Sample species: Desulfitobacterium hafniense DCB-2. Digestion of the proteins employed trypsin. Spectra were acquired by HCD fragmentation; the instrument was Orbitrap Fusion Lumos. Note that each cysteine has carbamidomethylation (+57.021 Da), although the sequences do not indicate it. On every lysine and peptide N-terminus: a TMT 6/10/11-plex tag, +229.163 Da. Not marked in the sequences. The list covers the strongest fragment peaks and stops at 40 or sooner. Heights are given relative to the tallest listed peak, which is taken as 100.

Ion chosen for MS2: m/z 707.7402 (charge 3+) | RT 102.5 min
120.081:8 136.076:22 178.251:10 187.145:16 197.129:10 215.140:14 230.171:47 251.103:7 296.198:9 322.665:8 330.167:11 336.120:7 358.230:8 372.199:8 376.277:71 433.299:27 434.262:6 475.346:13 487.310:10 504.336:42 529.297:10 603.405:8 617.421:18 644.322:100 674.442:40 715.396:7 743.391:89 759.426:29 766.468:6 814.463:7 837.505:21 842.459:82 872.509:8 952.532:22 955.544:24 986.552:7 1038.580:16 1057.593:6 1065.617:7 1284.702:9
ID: QGNDVVLTLDYGLQK
Conf.: 99%
PTMs: only the fixed ones; Calculated monoisotopic mass: 2120.1883 Da; Bonds covered: 13 of 14; From protein: Peptidoglycan glycosyltransferase (Dhaf_3845, B8FS73)
Fragment annotation: y1 = 376.277; y2 = 504.336; y3 = 617.421; y4 = 674.442; y5 = 837.505; y6 = 952.532; y7 = 1065.617; b1 = 358.230; b3 = 529.297; b4 = 644.322; b5 = 743.391; b6 = 842.459; b7 = 955.544; b10 = 1284.702; y2-NH3 = 487.310; b8-H2O = 1038.580; a5 = 715.396; a6 = 814.463; int LT-CO = 187.145; int LT-H2O = 197.129; int LT = 215.140; int TLD = 330.167; int DYG = 336.120; Imm-Y = 136.076; intact tag = 230.171
Likely interfering peptide: FGPLDLNAGDQYQVK/3 at m/z 708.39, with b2 = 434.262; y2 = 475.346; y3 = 603.405; b5 = 759.426; y4 = 766.468; b6 = 872.509; b7 = 986.552; b8 = 1057.593